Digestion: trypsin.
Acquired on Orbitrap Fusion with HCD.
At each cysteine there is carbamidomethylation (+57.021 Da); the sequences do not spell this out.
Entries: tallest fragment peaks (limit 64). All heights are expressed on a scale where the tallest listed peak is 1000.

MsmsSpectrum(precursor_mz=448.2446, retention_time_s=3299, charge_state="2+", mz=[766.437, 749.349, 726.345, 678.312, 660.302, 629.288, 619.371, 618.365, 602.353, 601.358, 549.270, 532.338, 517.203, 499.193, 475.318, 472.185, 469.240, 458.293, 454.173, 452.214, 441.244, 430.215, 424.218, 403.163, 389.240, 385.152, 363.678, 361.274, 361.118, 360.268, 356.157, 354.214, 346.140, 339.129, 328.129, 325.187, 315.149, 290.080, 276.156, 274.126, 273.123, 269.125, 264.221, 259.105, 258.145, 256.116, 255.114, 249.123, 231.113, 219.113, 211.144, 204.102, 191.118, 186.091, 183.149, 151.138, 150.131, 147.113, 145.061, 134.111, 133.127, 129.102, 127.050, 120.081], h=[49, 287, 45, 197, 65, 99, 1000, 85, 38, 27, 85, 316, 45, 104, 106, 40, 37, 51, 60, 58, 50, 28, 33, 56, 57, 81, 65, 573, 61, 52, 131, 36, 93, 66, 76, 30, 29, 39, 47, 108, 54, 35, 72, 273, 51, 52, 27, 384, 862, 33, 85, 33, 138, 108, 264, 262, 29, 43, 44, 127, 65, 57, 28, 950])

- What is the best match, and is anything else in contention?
  * EFSGNPIK(+4) (prob. 0.99)

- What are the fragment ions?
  [(120.081, "Imm-F"), (127.050, "internal-SG-H2O"), (133.127, "y1-H2O"), (134.111, "y1-NH3"), (145.061, "internal-SG"), (151.138, "y1"), (183.149, "internal-PI-CO"), (211.144, "internal-PI"), (249.123, "a2"), (259.105, "b2-H2O"), (264.221, "y2"), (269.125, "internal-GNP"), (325.187, "internal-NPI"), (346.140, "b3-H2O"), (356.157, "internal-SGNP"), (361.274, "y3"), (403.163, "b4-H2O"), (458.293, "y4-NH3"), (475.318, "y4"), (517.203, "b5-H2O"), (532.338, "y5"), (601.358, "y6-H2O"), (619.371, "y6"), (766.437, "y7")]

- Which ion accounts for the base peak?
  The peak at m/z 619.371 comes from y6, that is, the last 6 residues (SGNPIK), charge 1+.

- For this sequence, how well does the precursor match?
  The calculated m/z comes out at 448.2447, for an error of -0.3 ppm.

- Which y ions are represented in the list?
  y1, y2, y3, y4, y5, y6 and y7.